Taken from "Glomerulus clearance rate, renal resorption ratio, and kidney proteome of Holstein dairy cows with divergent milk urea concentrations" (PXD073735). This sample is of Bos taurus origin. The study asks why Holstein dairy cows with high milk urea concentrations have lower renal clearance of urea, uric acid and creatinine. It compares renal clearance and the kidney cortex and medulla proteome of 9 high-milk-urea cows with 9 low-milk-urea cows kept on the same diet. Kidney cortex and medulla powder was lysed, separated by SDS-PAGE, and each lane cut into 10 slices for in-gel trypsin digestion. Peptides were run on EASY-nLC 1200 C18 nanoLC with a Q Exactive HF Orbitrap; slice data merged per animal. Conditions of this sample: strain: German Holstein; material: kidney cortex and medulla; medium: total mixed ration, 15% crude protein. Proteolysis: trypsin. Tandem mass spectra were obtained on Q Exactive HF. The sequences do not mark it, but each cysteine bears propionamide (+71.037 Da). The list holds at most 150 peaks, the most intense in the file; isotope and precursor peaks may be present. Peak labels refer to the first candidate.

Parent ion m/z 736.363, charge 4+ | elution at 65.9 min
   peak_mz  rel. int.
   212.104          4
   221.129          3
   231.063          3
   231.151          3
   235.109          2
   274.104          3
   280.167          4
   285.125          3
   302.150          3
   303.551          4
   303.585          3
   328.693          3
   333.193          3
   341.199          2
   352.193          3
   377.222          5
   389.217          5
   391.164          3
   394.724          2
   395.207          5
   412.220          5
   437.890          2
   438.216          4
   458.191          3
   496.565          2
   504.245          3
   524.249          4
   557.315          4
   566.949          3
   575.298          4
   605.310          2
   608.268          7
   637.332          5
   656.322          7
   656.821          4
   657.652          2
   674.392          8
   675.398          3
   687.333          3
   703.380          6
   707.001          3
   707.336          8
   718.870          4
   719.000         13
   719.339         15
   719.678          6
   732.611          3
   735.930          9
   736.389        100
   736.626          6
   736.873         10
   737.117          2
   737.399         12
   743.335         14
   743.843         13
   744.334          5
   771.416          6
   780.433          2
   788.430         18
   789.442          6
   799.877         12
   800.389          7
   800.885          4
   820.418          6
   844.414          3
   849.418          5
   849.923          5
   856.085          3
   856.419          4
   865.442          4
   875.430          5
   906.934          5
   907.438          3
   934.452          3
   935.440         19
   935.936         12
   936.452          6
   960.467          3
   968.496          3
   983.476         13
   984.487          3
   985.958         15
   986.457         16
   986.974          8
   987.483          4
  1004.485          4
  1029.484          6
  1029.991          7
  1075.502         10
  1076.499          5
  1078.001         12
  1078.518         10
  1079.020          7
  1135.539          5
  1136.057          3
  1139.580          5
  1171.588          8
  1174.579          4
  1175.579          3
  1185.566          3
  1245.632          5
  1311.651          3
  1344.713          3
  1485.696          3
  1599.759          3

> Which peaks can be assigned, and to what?
389.22 (y3), 504.25 (y4), 703.38 (y6), 352.19 (y6^2+), 875.43 (y8), 438.22 (y8^2+), 1004.49 (y9), 1075.50 (y10), 1174.58 (y11), 1311.65 (y12), 656.32 (y12^2+), 437.89 (y12^3+), 1485.70 (y13), 743.34 (y13^2+), 799.88 (y14^2+), 849.42 (y15^2+), 906.93 (y16^2+), 935.44 (y17^2+), 985.96 (y18^2+), 657.65 (y18^3+), 1029.48 (y19^2+), 1078.00 (y20^2+), 719.00 (y20^3+), 856.09 (y24^3+), 377.22 (b3), 674.39 (b6), 788.43 (b7), 394.72 (b7^2+), 1245.63 (b12), 1344.71 (b13), 800.39 (y7-18), 557.32 (b5-18), 328.69 (b6-18^2+), 771.42 (b7-17), 212.10 (internal NP), 274.10 (internal TGD), 412.22 (internal PTVN), 458.19 (internal PSTGD), 656.82 (y12^2+ 13C), 675.40 (b6 13C), 719.34 (y20^3+ 13C), 719.68 (y20^3+ 13C2), 743.84 (y13^2+ 13C), 849.92 (y15^2+ 13C), 856.42 (y24^3+ 13C), 907.44 (y16^2+ 13C), 935.94 (y17^2+ 13C), 986.46 (y18^2+ 13C), 1029.99 (y19^2+ 13C), 1076.50 (y10 13C), 1175.58 (y11 13C)

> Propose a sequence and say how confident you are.
KTFPTVNPSTGDVICHVAEGDKADVDR
P(correct): 0.99
Runners-up: nothing close

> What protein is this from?
Aldehyde dehydrogenase, mitochondrial (ALDH2, P20000), residues 55 to 81.

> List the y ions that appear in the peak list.
y3, y4, y6, y8, y9, y10, y11, y12, y13, y14, y15, y16, y17, y18, y19, y20 and y24.

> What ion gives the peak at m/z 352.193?
It is y6^2+ at m/z 352.193: the last 6 residues (KADVDR), charge 2+.

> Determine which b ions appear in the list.
b3, b6, b7, b12 and b13.